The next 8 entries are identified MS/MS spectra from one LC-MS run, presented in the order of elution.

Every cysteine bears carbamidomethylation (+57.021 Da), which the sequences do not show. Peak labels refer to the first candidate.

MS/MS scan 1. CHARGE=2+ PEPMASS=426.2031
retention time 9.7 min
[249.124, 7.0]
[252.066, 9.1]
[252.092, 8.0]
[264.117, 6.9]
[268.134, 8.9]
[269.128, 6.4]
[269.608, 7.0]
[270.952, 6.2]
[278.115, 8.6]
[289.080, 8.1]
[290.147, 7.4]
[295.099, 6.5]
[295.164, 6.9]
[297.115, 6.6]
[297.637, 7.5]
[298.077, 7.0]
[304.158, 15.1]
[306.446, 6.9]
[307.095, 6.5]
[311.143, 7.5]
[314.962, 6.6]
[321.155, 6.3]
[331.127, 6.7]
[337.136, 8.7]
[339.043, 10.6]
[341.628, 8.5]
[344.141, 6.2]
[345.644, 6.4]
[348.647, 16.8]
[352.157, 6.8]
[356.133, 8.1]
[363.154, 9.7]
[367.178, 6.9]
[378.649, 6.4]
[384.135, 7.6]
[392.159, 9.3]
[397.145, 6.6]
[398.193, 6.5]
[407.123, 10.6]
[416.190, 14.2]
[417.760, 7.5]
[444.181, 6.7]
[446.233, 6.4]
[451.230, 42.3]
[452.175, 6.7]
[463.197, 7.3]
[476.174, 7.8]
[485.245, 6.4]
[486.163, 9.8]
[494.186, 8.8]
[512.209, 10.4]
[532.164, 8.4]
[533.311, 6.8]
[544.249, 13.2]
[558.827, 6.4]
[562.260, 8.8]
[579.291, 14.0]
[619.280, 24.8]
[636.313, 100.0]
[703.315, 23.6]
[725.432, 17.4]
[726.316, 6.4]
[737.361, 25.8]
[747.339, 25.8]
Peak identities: y2 304.158, y3 451.230, y4 579.291, y4^2 290.147, y5 636.313, y6 737.361, y4-17 562.260, y5-17 619.280
Putative IDs:
* NTGQFER, very high, 99%
Protein's organism: Brucella abortus

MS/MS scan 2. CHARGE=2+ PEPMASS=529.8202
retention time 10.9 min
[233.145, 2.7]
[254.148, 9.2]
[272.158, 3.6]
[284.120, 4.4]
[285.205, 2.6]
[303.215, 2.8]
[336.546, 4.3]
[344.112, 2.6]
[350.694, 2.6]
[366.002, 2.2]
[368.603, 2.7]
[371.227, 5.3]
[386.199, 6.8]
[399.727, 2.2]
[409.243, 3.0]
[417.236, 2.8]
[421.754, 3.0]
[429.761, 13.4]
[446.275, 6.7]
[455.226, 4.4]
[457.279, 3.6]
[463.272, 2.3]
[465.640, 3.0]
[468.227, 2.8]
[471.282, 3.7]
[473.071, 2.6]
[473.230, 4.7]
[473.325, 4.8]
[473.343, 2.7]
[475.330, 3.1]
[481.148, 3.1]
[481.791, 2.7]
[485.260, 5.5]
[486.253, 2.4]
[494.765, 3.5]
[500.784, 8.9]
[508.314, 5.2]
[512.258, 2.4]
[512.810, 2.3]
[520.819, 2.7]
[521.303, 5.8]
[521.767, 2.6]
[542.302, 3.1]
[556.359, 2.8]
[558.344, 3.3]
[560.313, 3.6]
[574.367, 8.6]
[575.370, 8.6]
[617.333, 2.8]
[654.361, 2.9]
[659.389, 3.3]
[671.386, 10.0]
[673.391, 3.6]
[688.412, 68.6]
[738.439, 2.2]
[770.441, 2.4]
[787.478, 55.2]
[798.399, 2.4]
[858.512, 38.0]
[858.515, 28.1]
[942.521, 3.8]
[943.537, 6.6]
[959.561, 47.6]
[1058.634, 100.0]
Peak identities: y2 303.215, y4 473.325, y5 574.367, y6 688.412, y7 787.478, y8 858.515, y8^2 429.761, y9 959.561, b3 272.158, b4 371.227, y2-18 285.205, y5-18 556.359, y6-17 671.386, y7-17 770.441, y9-17 942.521, y9-18^2 471.282, b3-18 254.148, p-18^2 520.819, p-17^2 521.303, p 1058.634
Putative IDs:
* VTAVNTAVRK, very high, 99%
Protein's organism: Brucella abortus

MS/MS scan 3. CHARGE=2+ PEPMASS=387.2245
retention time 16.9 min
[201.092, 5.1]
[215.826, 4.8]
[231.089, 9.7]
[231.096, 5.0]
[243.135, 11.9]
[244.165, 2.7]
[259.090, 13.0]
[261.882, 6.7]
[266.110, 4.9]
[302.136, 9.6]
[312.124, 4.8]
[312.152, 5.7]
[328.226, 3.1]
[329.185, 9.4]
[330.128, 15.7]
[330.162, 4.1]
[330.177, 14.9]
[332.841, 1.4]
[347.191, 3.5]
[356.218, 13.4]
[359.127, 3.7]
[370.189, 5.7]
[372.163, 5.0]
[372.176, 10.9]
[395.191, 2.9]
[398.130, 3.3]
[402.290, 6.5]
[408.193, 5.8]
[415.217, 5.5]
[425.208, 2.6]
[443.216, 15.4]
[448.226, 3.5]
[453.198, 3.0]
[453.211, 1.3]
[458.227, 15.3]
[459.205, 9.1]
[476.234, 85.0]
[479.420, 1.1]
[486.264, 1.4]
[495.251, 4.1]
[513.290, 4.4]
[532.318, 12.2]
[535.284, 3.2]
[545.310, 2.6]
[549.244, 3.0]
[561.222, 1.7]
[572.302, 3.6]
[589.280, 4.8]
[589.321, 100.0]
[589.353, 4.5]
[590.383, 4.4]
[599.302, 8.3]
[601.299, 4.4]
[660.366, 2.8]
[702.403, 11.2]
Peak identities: y3 347.191, y4 476.234, y5 589.321, y6 702.403, y3-18 329.185, y3-17 330.162, y4-18 458.227, y4-17 459.205, y5-17 572.302, int(EE-28) 231.096, int(LE) 243.135, int(EE) 259.090, int(EEA) 330.128, int(LLE) 356.218, int(LEE) 372.176, int(LEEA) 443.216
Putative IDs:
* ALLEEAK, high, 95%
Protein's organism: Brucella abortus

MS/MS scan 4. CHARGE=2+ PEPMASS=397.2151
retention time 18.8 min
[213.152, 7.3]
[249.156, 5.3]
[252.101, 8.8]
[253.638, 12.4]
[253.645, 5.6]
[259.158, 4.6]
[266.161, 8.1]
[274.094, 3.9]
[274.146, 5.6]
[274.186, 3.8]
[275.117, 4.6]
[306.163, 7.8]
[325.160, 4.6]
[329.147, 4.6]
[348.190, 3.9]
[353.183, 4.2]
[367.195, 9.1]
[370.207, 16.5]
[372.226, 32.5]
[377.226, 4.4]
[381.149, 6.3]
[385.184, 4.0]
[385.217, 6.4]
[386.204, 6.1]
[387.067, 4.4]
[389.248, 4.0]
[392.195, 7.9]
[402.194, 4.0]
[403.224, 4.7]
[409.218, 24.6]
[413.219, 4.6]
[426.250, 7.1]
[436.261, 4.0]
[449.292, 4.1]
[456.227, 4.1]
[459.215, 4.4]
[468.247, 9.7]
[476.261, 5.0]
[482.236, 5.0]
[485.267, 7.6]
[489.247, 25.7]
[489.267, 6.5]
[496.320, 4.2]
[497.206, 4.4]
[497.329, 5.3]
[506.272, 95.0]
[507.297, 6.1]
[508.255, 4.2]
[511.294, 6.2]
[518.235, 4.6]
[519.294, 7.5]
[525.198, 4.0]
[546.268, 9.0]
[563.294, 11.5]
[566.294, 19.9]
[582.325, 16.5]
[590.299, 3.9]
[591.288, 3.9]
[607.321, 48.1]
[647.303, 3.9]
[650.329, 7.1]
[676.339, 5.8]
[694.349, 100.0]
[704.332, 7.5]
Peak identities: y3 409.218, y4 506.272, y4^2 253.638, y5 607.321, y6 694.349, y3-17 392.195, y4-17 489.247, y5-17 590.299, y6-18 676.339, b4-18 367.195
Putative IDs:
* VSTPSFR, very high, 98%
Protein's organism: Brucella abortus

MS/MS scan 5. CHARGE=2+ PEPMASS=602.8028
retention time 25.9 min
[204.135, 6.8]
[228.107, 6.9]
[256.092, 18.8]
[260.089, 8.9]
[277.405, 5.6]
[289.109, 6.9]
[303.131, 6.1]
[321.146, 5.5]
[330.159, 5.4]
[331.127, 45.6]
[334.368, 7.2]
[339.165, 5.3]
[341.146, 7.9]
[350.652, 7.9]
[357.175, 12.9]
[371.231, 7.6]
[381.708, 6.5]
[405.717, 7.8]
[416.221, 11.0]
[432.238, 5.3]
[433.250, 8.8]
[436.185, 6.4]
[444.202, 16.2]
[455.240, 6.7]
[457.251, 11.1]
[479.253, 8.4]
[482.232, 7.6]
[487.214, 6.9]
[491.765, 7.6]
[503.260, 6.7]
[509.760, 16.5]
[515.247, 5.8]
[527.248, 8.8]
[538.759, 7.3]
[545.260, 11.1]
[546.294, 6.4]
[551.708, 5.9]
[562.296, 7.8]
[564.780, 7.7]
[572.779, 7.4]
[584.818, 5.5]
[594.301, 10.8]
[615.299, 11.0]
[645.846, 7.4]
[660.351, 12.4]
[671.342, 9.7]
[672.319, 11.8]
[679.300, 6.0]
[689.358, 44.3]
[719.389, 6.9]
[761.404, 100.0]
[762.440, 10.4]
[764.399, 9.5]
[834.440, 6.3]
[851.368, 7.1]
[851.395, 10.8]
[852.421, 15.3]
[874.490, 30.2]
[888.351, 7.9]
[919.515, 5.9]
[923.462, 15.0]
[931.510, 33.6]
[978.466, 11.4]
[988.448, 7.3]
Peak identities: y4 432.238, y6 660.351, y7 761.404, y8 874.490, y9 931.510, b4 331.127, b5 444.202, b6 545.260, y9-18^2 457.251, b3-18 256.092, b6-18 527.248, a4 303.131, p-17^2 594.301, int(GITV) 371.231
Putative IDs:
* DSAGITVEDVAK, high, 90%
Protein's organism: Brucella abortus

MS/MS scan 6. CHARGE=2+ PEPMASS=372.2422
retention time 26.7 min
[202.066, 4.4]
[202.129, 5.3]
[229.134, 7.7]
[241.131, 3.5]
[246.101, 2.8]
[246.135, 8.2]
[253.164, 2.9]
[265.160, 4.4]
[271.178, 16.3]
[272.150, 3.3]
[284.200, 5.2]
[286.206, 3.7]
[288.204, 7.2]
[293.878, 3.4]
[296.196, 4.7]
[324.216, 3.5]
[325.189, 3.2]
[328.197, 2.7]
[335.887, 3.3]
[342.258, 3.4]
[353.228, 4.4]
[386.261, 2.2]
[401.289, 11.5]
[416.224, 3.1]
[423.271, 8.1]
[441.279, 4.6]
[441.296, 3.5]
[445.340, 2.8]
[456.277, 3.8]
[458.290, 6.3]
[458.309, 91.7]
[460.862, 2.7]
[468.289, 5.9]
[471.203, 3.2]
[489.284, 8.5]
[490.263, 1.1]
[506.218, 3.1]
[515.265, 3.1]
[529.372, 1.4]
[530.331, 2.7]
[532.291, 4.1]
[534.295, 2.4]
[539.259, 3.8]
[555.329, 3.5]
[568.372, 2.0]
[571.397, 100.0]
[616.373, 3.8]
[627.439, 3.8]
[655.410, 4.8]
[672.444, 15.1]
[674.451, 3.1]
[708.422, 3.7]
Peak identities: y2 288.204, y4 458.309, y5 571.397, y6 672.444, b5 456.277, y2-17 271.178, y3-17 328.197, y4-17 441.279, y6-17 655.410, int(LLG) 284.200
Putative IDs:
* ATLLGIR, high, 95%
Protein's organism: Brucella abortus

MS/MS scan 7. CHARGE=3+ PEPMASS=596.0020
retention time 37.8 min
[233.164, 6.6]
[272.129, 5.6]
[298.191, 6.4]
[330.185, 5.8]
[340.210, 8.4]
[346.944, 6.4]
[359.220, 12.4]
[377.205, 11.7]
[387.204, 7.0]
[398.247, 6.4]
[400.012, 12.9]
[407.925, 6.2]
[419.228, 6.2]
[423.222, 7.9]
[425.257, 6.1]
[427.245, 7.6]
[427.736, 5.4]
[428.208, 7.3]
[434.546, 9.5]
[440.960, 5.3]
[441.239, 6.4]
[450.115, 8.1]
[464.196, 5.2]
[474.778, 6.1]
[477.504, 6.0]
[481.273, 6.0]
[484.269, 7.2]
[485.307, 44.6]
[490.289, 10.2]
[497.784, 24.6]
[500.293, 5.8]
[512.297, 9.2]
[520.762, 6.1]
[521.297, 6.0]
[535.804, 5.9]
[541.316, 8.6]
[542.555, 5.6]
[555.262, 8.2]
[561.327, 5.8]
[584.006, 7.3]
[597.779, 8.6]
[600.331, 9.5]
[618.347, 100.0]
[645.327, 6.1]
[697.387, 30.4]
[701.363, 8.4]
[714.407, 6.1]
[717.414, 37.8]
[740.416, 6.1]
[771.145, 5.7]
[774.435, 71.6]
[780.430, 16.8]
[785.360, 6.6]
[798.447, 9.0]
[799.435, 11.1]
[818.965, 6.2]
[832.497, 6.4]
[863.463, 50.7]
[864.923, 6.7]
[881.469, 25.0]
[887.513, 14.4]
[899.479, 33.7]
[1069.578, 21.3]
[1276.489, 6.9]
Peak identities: y3 377.205, y4 490.289, y5 561.327, y6 618.347, y7 717.414, y8 774.435, y9 887.513, b5 485.307, b7 697.387, b8 798.447, b9 899.479, b11 1069.578, y6-18 600.331, b8-18 780.430, b9-18 881.469, b9-18^2 441.239, b10-18^2 497.784
Putative IDs:
* KGVSLPDTTLGVGALTEK, very high, 99%
Protein's organism: Brucella abortus

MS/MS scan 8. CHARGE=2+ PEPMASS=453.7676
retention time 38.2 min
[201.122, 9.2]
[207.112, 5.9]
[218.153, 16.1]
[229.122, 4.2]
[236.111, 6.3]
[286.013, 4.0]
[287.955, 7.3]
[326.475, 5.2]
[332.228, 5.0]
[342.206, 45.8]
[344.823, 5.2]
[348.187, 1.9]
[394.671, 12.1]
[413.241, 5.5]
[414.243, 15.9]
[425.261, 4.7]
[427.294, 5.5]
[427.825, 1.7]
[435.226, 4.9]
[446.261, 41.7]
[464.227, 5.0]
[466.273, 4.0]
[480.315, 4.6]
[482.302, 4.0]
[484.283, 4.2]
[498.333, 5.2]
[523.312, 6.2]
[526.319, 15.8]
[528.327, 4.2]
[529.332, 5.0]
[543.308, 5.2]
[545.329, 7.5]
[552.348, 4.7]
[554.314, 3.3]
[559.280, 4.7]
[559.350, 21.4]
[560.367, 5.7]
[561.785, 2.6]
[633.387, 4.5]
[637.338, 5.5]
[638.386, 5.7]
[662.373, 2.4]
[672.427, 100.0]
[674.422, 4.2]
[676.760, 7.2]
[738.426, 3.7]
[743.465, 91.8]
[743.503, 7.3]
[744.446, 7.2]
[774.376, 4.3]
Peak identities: y2 218.153, y4 446.261, y5 559.350, y6 672.427, y7 743.465, b3 348.187, y2-17 201.122, a2 207.112, int(ALLD) 413.241
Putative IDs:
* YALLDLAK, very high, 99%
Protein's organism: Brucella abortus

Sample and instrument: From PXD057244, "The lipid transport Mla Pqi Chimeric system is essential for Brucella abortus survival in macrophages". Taxon: Brucella abortus. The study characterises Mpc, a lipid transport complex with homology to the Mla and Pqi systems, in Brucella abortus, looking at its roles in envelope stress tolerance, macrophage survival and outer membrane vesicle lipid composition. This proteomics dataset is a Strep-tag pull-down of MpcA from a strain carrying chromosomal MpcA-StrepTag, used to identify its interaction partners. Conditions of this sample: material: cell lysate; extract: Strep-tag affinity pull-down of MpcA (MagStrep XT beads). Protease: trypsin. The peptides were measured on timsTOF Pro.